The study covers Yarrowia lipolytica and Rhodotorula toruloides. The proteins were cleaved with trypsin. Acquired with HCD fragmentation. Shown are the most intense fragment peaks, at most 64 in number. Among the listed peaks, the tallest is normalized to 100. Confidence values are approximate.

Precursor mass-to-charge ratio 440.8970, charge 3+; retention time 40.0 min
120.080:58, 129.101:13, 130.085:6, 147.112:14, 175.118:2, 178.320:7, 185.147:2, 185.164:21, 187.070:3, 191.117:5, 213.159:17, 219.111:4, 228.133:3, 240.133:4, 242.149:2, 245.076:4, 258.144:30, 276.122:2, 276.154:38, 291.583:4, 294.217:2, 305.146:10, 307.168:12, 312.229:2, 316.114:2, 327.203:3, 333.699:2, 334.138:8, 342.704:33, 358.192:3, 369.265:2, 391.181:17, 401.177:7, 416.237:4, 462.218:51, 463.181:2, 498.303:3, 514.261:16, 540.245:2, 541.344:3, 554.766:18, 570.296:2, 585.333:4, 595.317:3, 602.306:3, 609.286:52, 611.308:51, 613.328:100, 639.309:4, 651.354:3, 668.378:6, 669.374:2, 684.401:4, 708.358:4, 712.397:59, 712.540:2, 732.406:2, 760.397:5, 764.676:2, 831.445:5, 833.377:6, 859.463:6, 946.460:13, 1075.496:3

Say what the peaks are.
y1 147.112, y2 276.154, y3 391.181, y4 462.218, y5 609.286, y5 2+ 305.146, y6 708.358, y9 2+ 554.766, y10 2+ 611.308, b2 213.159, b4 498.303, b5 613.328, b5 2+ 307.168, b6 712.397, b7 859.463, y1-H2O 129.101, y1-NH3 130.085, y2-H2O 258.144, y10-H2O 2+ 602.306, b5-H2O 595.317, b9-H2O 2+ 514.261, a2 185.164, a5 585.333, a6 684.401, internal AD 187.070, internal FA-CO 191.117, internal FA 219.111, internal ED 245.076, internal ADE 316.114, internal FAD 334.138, internal RED 401.177, internal FADE 463.181, immonium F 120.080

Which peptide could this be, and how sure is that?
#1 VLREDVFADEK (confidence 99%)

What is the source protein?
5'-3' exoribonuclease (FGENESH: predicted gene_5.555, A0A0K3CBL7, Rhodotorula toruloides), residues 256 to 266; number of other genes with the same peptide: 3.

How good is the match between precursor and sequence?
theoretical_mz=440.8980; error=-2.2 ppm.